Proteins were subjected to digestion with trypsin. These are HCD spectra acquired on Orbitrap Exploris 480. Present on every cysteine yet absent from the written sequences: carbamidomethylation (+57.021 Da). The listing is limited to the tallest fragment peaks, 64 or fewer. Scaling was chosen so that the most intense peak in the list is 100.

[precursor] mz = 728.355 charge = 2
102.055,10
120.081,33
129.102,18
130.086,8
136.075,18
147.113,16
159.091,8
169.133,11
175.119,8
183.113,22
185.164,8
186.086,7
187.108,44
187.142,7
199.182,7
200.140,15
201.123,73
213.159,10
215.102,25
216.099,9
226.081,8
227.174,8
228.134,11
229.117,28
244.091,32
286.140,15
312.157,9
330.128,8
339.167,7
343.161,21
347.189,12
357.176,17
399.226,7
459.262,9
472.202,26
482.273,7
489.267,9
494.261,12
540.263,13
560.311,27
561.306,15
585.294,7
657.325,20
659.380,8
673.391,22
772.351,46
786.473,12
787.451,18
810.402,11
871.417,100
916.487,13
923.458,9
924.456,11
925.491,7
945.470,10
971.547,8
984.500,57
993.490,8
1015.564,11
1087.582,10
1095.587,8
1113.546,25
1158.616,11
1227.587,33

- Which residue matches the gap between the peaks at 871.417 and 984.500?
  The gap is 113.083, which matches leucine or isoleucine (L/I), residue mass 113.084.

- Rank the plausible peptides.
  N(+0.98)LNEIVDYFAEK (confidence 98%)

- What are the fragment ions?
  immonium E at 102.055, immonium F at 120.081, y1-18 at 129.102, y1-17 at 130.086, immonium Y at 136.075, y1 at 147.113, internal IV-28 at 185.164, internal VD-28 at 187.108, internal LN-28 at 200.140, a2 at 201.123, internal IV at 213.159, internal VD at 215.102, internal NE-28 at 216.099, internal NE-18 at 226.081, internal LN at 228.134, b2 at 229.117, internal NE at 244.091, internal LNE-18 at 339.167, b3 at 343.161, y3 at 347.189, internal LNE at 357.176, b4 at 472.202, y4 at 494.261, y5 at 657.325, y6 at 772.351, y7 at 871.417, y8 at 984.500, y9 at 1113.546, y10 at 1227.587